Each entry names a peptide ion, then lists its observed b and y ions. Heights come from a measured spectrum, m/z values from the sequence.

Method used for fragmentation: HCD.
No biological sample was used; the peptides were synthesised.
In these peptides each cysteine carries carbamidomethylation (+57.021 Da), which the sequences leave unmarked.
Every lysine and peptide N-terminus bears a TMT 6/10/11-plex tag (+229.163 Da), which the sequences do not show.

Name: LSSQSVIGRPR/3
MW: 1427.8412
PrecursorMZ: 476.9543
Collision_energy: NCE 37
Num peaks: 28
175.119 41 y1+
214.640 2 y3++
243.151 10 y4++
272.172 51 y2+
299.693 28 y5++
343.254 28 b1+
349.227 15 y6++
392.743 16 y7++
428.273 5 y3+
430.286 42 b2+
456.772 6 y8++
485.294 59 y4+
500.288 12 y9++
517.318 65 b3+
543.804 42 y10++
579.346 15 b9++
598.378 68 y5+
627.872 22 b10++
645.377 77 b4+
697.447 15 y6+
732.409 100 b5+
784.479 20 y7+
831.477 25 b6+
912.537 3 y8+
944.561 3 b7+
999.569 3 y9+
1001.583 3 b8+
1086.601 5 y10+

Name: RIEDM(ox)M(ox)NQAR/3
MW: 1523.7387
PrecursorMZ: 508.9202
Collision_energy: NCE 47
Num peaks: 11
175.119 56 y1+
193.639 18 b1++
246.156 13 y2+
250.181 3 b2++
314.703 32 b3++
372.216 100 b4++
374.215 13 y3+
386.271 5 b1+
445.734 6 b5++
488.258 28 y4+
743.425 7 b4+

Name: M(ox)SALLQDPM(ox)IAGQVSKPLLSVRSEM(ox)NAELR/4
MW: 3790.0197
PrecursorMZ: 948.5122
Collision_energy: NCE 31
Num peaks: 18
175.119 18 y1+
288.203 36 y2+
535.275 9 b3+
648.359 27 b4+
761.443 27 b5+
787.104 9 y19+++
810.783 9 y20+++
889.501 18 b6+
929.840 64 y23+++
942.871 9 b22+++
1004.528 100 b7+
1038.078 18 y16++
1087.612 18 y17++
1151.641 9 y18++
1168.615 9 b28+++
1180.152 36 y19++
1215.670 36 y20++
1272.213 9 y21++

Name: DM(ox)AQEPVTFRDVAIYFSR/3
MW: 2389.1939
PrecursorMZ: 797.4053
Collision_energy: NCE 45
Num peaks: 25
175.119 100 y1+
262.151 23 y2+
345.197 76 b1+
409.219 19 y3+
428.240 34 y7++
492.233 14 b2+
563.270 13 b3+
563.804 3 y9++
572.283 29 y4+
637.338 9 y10++
685.367 18 y5+
687.862 8 y11++
691.328 14 b4+
768.372 6 b11++
785.922 47 y13++
817.906 2 b12++
820.371 15 b5+
850.444 3 y14++
853.424 12 b13++
855.472 63 y7+
914.473 4 y15++
949.992 13 y16++
970.499 35 y8+
991.498 8 b15++
1016.492 4 b7+

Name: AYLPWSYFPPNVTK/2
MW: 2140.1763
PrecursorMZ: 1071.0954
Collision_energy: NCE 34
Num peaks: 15
301.207 17 b1+
376.276 14 y1+
464.271 57 b2+
477.323 14 y2+
577.355 71 b3+
787.488 13 y5+
860.487 6 b5+
884.540 100 y6+
947.519 9 b6+
1031.609 13 y7+
1110.582 8 b7+
1194.672 5 y8+
1257.651 17 b8+
1281.704 7 y9+
1564.836 19 y11+